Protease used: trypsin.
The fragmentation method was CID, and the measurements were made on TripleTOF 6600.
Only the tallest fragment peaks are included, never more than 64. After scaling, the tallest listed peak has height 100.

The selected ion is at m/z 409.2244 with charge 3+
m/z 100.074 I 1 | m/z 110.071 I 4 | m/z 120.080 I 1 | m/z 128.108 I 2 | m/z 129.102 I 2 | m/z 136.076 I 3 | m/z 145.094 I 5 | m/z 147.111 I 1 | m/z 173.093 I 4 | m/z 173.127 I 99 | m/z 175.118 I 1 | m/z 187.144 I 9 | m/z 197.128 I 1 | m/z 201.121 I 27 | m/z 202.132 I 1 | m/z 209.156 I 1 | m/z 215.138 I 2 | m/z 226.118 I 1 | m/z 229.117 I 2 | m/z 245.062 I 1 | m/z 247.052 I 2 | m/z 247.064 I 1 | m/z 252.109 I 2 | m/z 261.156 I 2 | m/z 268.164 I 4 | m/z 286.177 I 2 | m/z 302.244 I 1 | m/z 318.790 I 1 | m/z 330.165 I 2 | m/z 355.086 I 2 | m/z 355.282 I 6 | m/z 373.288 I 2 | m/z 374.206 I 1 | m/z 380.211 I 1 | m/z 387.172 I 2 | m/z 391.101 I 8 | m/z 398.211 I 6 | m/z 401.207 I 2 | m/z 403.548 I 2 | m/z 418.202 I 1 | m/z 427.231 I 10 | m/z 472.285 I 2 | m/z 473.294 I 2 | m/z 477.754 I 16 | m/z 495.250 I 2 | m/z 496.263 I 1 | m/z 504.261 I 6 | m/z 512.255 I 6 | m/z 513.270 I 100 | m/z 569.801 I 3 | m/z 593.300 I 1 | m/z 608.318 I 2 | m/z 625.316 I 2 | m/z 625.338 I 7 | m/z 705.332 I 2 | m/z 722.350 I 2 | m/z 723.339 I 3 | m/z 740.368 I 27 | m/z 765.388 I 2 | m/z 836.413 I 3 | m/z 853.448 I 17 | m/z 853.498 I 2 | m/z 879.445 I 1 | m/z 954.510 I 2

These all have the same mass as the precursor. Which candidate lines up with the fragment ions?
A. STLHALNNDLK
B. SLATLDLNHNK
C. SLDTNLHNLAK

Answer: B

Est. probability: 0.99
What each peak is:
| m/z | ion |
|---|---|
| 513.270 | y9^2 |
| 173.127 | a2 |
| 740.368 | y6 |
| 201.121 | b2 |
| 853.448 | y7 |
| 477.754 | y8^2 |
| 427.231 | y7^2 |
| 187.144 | int. TL-CO |
| 625.338 | y5 |
| 504.261 | y9-H2O^2 |
| 512.255 | y4 |
| 398.211 | y3 |
| 110.071 | Imm-H |
| 268.164 | int. LAT-H2O |
| 173.093 | int. AT |
| 836.413 | y7-NH3 |
| 569.801 | y10^2 |
| 723.339 | y6-NH3 |
| 261.156 | y2 |
| 722.350 | y6-H2O |
| 129.102 | y1-H2O |
| 215.138 | int. TL |
| 252.109 | int. NH |
| 286.177 | int. LAT |
| 608.318 | y5-NH3 |
| 954.510 | y8 |
| 229.117 | int. LD |
| 330.165 | int. TLD |
| 403.548 | precursor-NH3^3 |
| 147.111 | y1 |
| 197.128 | int. TL-H2O |
| 380.211 | y10^3 |